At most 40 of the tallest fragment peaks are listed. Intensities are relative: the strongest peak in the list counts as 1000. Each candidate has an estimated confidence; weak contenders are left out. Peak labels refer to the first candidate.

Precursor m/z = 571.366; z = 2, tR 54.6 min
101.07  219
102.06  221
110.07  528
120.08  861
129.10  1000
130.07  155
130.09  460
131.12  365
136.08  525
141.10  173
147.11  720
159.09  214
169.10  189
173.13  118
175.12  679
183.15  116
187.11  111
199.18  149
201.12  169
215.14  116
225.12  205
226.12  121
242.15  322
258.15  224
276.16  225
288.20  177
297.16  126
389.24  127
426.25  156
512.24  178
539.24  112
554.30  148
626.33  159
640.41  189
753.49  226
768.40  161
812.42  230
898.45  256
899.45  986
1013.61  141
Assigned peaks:
  147.11 y1 +K
  276.16 y2 +E
  389.24 y3 +I
  640.41 b6
  753.49 b7 +I
  129.10 y1-H2O
  130.09 y1-NH3
  258.15 y2-H2O
  169.10 b2-NH3
  297.16 b3-H2O
  102.06 imm(E)
Putative peptide: KGEILVIIEK
How sure: 90%
Could also be: none
Modifications: none
Calculated monoisotopic mass: 1140.7118 Da
Bond coverage: 4 of 9
Measured neutral mass: 1140.717 Da

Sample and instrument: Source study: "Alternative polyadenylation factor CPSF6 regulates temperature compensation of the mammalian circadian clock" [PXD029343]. Organism(s): Homo sapiens. Sample details: strain: U-2 OS; material: cells. The protein sample was treated with trypsin for digestion. The mass spectrometer used was Q Exactive HF, with HCD as the fragmentation method.